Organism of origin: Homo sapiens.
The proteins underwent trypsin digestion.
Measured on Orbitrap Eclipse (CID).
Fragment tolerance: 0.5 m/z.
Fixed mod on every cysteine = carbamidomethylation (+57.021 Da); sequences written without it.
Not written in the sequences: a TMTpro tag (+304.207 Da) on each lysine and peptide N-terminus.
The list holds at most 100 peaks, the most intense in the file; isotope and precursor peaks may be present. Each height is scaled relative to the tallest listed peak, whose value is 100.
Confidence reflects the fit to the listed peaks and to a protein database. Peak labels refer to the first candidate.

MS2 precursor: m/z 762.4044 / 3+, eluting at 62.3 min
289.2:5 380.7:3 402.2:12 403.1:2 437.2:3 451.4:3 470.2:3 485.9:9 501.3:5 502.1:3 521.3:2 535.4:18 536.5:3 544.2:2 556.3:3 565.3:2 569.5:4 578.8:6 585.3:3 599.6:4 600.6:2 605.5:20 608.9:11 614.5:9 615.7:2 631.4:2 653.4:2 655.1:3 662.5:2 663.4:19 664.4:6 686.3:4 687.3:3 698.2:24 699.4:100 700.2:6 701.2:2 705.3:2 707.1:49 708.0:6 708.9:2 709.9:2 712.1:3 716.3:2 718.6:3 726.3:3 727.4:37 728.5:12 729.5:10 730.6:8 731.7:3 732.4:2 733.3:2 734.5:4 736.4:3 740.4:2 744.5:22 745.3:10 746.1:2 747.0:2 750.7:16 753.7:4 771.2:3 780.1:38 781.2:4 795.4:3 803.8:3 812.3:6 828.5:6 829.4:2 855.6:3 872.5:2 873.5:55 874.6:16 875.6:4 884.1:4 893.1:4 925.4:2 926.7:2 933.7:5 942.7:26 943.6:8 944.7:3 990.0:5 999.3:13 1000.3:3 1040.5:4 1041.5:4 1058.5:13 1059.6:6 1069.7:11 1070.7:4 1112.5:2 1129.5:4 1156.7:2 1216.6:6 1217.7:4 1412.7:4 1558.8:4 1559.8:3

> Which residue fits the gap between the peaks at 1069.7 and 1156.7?
Difference 87.0, in line with serine (S) (residue mass 87.0).

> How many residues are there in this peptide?
The peptide is 19 residues long.

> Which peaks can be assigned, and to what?
289.2: y2 +NR | 402.2: y3 +L | 501.3: y4 +V | 727.4: y6 +PE | 1058.5: y9 +DDT | 1129.5: y10 +A | 565.3: y10 2+ | 1216.6: y11 +S | 608.9: y11 2+ | 1412.7: y13 +PV | 707.1: y13 2+ | 663.4: b4 | 873.5: b6 +PL | 485.9: b7 2+ +P | 1069.7: b8 +V | 535.4: b8 2+ | 1156.7: b9 +S | 578.8: b9 2+ | 614.5: b10 2+ +A | 1558.8: b13 +DDT | 780.1: b13 2+ | 942.7: b16 2+ +PEV | 999.3: b17 2+ +L | 1040.5: y9-H2O | 698.2: y13-H2O 2+ | 855.6: b6-H2O | 605.5: b10-H2O 2+ | 403.1: y3 isotope | 664.4: b4 isotope | 728.5: y6 isotope | 874.6: b6 isotope | 1059.6: y9 isotope | 1070.7: b8 isotope | 1217.7: y11 isotope | 1559.8: b13 isotope

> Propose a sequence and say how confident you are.
AESAPLPVSADDTPEVLNR
Chance of being right: 99%